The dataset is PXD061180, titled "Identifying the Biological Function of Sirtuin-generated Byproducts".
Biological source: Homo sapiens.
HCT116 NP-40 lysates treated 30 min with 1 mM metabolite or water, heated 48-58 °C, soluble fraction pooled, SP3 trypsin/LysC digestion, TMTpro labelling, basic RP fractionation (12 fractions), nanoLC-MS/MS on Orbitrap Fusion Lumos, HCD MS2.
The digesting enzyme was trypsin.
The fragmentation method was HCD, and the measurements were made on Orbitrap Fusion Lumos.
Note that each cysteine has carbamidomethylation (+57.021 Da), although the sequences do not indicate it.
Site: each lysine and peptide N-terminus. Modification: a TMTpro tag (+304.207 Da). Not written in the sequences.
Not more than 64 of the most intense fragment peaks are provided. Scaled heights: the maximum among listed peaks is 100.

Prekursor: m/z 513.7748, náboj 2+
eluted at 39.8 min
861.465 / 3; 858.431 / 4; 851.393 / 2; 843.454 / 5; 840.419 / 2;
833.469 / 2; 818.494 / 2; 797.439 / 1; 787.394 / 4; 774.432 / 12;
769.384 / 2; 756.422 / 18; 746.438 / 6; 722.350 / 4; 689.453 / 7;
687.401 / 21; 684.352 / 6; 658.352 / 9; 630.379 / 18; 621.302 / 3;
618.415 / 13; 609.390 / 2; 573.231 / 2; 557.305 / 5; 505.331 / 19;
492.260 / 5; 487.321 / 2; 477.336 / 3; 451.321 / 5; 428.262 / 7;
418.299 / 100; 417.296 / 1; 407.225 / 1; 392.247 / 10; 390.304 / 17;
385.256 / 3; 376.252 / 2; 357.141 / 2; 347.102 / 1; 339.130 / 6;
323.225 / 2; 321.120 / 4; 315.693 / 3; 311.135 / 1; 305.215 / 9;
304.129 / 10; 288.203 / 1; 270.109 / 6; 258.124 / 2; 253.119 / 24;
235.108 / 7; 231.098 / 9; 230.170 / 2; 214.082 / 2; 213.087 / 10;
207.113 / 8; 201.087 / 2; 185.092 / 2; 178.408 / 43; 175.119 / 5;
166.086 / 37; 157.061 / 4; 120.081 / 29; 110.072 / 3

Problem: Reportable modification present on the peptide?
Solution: None.

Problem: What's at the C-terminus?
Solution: Phenylalanine, i.e. F.

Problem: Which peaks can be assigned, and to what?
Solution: {"y(1)": 166.086, "y(2)": 253.119, "b(1)": 418.299, "b(3)": 630.379, "b(4)": 687.401, "b(5)": 774.432, "b(6)": 861.465, "y(2)-H2O": 235.108, "b(5)-H2O": 756.422, "b(6)-H2O": 843.454, "a(1)": 390.304, "a(5)": 746.438, "a(6)": 833.469, "int. PD-CO": 185.092, "int. PD": 213.087, "int. PDG": 270.109, "int. PDGS": 357.141, "immonium F": 120.081, "whole tag": 305.215}

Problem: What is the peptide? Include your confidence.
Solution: LPDGSSF
ID confidence: probable, 95%
Runners-up: nothing close